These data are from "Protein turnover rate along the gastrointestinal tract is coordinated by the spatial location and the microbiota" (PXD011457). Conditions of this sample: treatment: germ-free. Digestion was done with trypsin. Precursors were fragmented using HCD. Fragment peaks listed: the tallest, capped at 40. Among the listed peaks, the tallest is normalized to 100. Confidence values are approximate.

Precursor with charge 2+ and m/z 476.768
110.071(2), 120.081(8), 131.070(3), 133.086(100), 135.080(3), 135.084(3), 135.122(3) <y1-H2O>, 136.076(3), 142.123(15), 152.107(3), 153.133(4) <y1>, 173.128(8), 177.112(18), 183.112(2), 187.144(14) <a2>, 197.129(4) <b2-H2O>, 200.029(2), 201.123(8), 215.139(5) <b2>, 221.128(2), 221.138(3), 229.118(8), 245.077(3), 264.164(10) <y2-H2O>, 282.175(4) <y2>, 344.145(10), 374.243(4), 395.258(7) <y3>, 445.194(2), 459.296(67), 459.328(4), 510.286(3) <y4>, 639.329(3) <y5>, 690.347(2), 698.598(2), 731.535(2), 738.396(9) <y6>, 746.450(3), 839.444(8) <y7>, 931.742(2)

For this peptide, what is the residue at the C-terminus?
Lysine, written K.

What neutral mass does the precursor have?
Mass (neutral) 951.521 Da, computed as (m/z − 1.00728) × 2.

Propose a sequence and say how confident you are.
LTVEDLEK[Label:13C(6)]
How sure: 99%

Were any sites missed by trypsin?
Zero missed sites.

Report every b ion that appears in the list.
b2.

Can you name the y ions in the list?
y1, y2, y3, y4, y5, y6 and y7.